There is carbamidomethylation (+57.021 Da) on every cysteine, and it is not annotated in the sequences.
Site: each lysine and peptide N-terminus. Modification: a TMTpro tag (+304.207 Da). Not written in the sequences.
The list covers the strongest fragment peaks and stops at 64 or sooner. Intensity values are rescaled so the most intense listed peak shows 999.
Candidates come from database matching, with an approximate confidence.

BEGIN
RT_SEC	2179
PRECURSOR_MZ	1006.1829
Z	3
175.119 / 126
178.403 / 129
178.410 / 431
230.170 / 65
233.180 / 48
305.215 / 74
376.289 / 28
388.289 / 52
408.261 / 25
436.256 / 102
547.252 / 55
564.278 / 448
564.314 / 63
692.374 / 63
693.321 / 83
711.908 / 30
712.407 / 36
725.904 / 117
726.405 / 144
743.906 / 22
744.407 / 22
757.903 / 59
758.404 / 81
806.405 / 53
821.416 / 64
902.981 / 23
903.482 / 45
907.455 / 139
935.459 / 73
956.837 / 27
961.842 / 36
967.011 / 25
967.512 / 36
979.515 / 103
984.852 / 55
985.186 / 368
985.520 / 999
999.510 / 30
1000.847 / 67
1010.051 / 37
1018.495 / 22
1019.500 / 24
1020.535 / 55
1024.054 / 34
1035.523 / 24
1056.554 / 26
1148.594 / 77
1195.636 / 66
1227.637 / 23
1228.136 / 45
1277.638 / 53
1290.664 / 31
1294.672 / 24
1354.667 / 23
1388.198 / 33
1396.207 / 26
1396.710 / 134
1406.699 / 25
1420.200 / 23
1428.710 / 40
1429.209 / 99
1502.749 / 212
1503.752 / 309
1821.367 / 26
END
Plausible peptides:
1. MQQENM(+15.99)KPQEQLTLEPYER - 99%
Mods: oxidation on M6
Elemental formula: C117[13C]14H212N30[15N]4O42S2
Theoretical neutral mass: 3015.5291 Da
Precursor mass error: -0.7 ppm
Intensity explained: 39%
Bonds covered: 14 of 18
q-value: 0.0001
Protein: rRNA 2'-O-methyltransferase fibrillarin (FBL, P22087)
Location: 286-304
Measured neutral mass: 3015.527 Da
Peaks accounted for: y1 +R 175.12, y4 +PYE 564.28, y5 +E 693.32, y6 +L 806.41, y7 +T 907.46, y8 +L 1020.54, y9 +Q 1148.59, y10 +E 1277.64, y12 +PQ 1502.75, b1 +M 436.26, b2 +Q 564.31, b3 +Q 692.37, b4 +E 821.42, b5 +N 935.46, b7^2+ +M(+15.99)K 757.90, y4-NH3 547.25, b6-CH4SO 1018.50, a1 408.26, precursor-CH4SO^3+ 984.85, whole tag 305.22, b7^2+ iso1 758.40, b6-CH4SO iso1 1019.50, y12 iso1 1503.75

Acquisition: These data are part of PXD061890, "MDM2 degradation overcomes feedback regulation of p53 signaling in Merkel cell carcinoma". Organism(s): Homo sapiens. Enzymatic digestion was performed using trypsin. Instrument: Orbitrap Fusion Lumos; fragmentation: HCD.